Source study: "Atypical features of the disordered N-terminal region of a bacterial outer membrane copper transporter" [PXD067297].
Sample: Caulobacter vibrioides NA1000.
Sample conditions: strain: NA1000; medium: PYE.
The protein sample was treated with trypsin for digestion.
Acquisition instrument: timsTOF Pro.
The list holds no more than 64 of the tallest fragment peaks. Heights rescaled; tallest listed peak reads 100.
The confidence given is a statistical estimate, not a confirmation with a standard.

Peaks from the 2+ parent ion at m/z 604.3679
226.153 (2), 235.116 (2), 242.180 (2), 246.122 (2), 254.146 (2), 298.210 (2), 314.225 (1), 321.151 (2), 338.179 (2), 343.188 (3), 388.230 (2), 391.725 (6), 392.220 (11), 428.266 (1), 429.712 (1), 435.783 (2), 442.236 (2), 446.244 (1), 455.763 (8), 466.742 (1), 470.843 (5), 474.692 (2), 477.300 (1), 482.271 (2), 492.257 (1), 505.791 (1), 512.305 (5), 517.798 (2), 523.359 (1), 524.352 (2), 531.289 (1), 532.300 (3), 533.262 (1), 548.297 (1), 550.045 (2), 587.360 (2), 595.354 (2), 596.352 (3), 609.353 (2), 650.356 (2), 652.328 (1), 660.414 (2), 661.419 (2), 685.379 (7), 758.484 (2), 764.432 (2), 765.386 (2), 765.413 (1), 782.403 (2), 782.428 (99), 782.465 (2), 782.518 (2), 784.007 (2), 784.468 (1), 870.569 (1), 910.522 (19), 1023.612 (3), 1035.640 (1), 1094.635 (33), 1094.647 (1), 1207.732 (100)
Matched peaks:
* 338.18 = y(2)
* 685.38 = y(5)
* 343.19 = y(5)++
* 782.43 = y(6)
* 391.73 = y(6)++
* 910.52 = y(7)
* 455.76 = y(7)++
* 1023.61 = y(8)
* 512.31 = y(8)++
* 1094.65 = y(9)
* 298.21 = b(3)
* 523.36 = b(5)
* 660.41 = b(6)
* 870.57 = b(8)
* 435.78 = b(8)++
* 321.15 = y(2)-NH3
* 531.29 = y(4)-NH3
* 765.41 = y(6)-NH3
* 595.35 = parent-H2O++
* 1207.73 = parent
* 226.15 = internal-KP
* 235.12 = internal-PH
Best hit: LAIKPHPIYR
Reliability: high, 99%
Mods: none
Elemental formula: C58H94N16O12
Calculated mass: 1206.7237 Da
Error: -2.0 ppm
Bond coverage: 7 of 9
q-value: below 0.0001
Protein: DnaJ-class molecular chaperone (CCNA_02860, A0A0H3CBN0)
Position in protein: 208-217
Organism: Caulobacter vibrioides
Measured neutral mass: 1206.721 Da